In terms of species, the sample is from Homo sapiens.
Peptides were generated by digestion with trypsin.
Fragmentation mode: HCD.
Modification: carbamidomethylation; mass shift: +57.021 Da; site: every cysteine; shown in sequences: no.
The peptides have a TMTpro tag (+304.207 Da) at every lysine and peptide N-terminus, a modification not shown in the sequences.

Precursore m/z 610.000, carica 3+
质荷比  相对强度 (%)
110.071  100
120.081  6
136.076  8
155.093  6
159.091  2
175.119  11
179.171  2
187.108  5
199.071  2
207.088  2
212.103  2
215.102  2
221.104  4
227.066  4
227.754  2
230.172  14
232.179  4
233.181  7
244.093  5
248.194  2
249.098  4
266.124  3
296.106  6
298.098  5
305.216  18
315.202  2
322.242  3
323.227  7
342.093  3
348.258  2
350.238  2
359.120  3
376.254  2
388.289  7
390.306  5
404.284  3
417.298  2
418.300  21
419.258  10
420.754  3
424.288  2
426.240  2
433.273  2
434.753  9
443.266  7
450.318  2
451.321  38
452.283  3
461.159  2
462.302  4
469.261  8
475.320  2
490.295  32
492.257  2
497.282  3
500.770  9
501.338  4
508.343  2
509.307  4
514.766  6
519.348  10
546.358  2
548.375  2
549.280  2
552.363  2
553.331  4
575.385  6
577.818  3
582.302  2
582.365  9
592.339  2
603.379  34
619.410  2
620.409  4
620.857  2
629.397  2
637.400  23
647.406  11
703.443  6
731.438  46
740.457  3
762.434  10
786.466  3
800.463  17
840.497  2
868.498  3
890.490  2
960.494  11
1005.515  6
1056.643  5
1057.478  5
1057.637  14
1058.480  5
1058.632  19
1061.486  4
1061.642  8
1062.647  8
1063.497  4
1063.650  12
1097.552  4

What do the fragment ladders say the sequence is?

The neutral mass of the precursor (m/z 610.000, 3+) is 1826.978 Da.

Beginning at water plus a proton (19.018), read the y ions from the C-terminus:
y1 451.321: +432.303 = K(+304.21)
y2 637.400: +186.079 = W
y3 800.463: +163.063 = Y
y4 960.494: +160.031 = C(+57.02)
y5 1097.552: +137.058 = H
From the end of the y ladder to the whole peptide (MH+): 730.43 = an open gap

b ions: N-terminus first, starting mass one proton (1.007):
b1 419.258: +418.251 = N with the terminal +304.21
b2 490.295: +71.037 = A
b3 603.379: +113.084 = L/I
b4 731.438: +128.059 = Q
b5 868.498: +137.060 = H

Peptide matched to the spectrum: NALQHCYWK, computed mass 1826.975 Da. These steps cannot tell L from I.

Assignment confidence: 0.99
Identified fragments: 110.071 (imm. H); 136.076 (imm. Y); 159.091 (imm. W); 266.124 (internal QH); 298.098 (internal HC); 305.216 (tag ion); 419.258 (b(1)); 426.240 (b(5)-NH3²⁺); 434.753 (b(5)²⁺); 451.321 (y(1)); 461.159 (internal HCY); 462.302 (a(2)); 490.295 (b(2)); 514.766 (b(6)²⁺); 549.280 (y(5)²⁺); 575.385 (a(3)); 603.379 (b(3)); 637.400 (y(2)); 703.443 (a(4)); 731.438 (b(4)); 800.463 (y(3)); 840.497 (a(5)); 868.498 (b(5)); 960.494 (y(4)); 1097.552 (y(5))